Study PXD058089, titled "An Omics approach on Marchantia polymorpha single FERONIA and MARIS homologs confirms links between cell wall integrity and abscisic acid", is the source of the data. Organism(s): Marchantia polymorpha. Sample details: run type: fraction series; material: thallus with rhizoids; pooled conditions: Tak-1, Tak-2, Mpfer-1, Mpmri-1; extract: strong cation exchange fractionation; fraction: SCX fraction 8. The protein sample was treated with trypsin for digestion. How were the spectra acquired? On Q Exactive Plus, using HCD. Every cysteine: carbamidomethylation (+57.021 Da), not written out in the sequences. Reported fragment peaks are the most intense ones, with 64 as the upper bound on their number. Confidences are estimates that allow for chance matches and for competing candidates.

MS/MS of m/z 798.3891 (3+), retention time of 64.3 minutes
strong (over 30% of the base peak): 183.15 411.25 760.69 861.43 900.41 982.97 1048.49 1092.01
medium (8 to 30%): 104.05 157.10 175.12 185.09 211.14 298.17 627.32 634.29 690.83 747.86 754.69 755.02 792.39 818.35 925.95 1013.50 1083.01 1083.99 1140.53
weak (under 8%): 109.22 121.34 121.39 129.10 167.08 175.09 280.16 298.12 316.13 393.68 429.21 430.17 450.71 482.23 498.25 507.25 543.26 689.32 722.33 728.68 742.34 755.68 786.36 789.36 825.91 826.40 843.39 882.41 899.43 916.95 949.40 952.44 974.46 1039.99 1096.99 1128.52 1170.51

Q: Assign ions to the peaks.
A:
imm M	104.05
int(PS-28)	157.10
int(PS-18)	167.08
y1	175.12
a2	183.15
int(PS)	185.09
b2	211.14
b3-18	280.16
int(PSM-18)	298.12
b3	298.17
int(PSM)	316.13
y3	411.25
b4	429.21
int(PSMN)	430.17
y8^2	450.71
int(PPTAD)	482.23
y9-18^2	498.25
y9^2	507.25
b5	543.26
y5	627.32
b13^2	690.83
y6	742.34
y14^2	747.86
y21^3	760.69
precursor-18^3	792.39
y15^2	825.91
b16^2	826.40
y7	843.39
y16^2	861.43
b8-17	882.41
b8	899.43
y8	900.41
y17-18^2	916.95
y17^2	925.95
y18-17^2	974.46
y18^2	982.97
y9	1013.50
y19^2	1048.49
y20-18^2	1083.01
y20^2	1092.01
y10	1128.52
y21^2	1140.53

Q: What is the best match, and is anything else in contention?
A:
1) LPSMNEARPPTADLGTDTDHVR | 99%